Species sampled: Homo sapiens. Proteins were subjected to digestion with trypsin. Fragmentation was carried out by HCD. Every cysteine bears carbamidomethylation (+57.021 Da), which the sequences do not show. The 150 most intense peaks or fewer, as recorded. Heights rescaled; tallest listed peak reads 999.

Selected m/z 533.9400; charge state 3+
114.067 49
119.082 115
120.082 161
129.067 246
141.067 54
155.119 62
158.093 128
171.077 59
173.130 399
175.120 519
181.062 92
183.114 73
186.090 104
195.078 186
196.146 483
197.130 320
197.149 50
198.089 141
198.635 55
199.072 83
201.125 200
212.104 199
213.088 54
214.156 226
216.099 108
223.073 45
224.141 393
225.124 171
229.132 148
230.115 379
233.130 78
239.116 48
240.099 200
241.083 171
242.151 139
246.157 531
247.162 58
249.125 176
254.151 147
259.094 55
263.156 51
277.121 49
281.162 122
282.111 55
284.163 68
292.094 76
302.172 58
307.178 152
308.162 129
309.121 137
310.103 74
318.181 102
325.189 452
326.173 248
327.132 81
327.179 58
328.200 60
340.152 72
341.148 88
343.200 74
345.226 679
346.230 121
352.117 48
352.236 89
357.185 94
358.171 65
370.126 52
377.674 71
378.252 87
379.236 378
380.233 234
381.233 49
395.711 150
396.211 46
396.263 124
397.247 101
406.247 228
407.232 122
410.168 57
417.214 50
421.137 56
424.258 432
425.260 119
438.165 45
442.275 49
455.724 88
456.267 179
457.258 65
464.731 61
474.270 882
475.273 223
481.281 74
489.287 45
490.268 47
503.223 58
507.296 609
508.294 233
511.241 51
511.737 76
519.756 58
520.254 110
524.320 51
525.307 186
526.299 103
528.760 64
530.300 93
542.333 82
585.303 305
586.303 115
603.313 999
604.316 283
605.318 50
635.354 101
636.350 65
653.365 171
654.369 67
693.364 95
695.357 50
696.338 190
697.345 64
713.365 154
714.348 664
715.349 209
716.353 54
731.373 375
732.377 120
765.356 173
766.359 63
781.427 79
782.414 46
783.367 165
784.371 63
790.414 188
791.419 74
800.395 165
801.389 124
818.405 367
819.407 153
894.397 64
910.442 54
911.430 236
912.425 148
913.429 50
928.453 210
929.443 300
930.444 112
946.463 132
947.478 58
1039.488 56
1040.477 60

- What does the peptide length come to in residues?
  Residue count: 14.

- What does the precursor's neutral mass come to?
  Using (m/z − 1.00728) × 3, the mass is 1598.798 Da.

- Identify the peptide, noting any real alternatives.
  [Gln->pyro-Glu]-QLTVTQQSQEEVAR
ID confidence: 0.99

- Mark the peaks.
  y1-NH3 158.093
internal TV-CO 173.130
y1 175.120
internal TV-H2O 183.114
a2 197.130
internal QS-H2O 198.089
internal TV 201.125
internal TQ-H2O 212.104
internal QS 216.099
b2 225.124
y2-NH3 229.132
internal TQ 230.115
internal EE-H2O 241.083
y2 246.157
y2 13C 247.162
internal EE 259.094
internal TVT-H2O 284.163
internal TVT 302.172
b3-H2O 308.162
b3 326.173
b3 13C 327.179
y3-NH3 328.200
y3 345.226
y3 13C 346.230
y6-H2O++ 357.185
internal TQQ 358.171
b4-H2O 407.232
y8-H2O++ 464.731
y4 474.270
y4 13C 475.273
y9-H2O++ 528.760
y5-H2O 585.303
y5-H2O 13C 586.303
y5 603.313
y5 13C 604.316
y5 13C2 605.318
y6-H2O 713.365
y6-NH3 714.348
y6-NH3 13C 715.349
y6-NH3 13C2 716.353
y6 731.373
y6 13C 732.377
b7 782.414
y7-H2O 800.395
y7 818.405
y7 13C 819.407
y8-H2O 928.453
y8-NH3 929.443
y8-NH3 13C 930.444
y8 946.463

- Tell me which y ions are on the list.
  y1, y2, y3, y4, y5, y6, y7 and y8.

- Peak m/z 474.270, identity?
  m/z 474.270 is labelled y4, which refers to the last 4 residues (EVAR), charge 1+.

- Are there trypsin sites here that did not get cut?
  Zero missed sites.

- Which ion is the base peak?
  The ion observed at m/z 603.313 is y5. It represents the last 5 residues (EEVAR), charge 1+.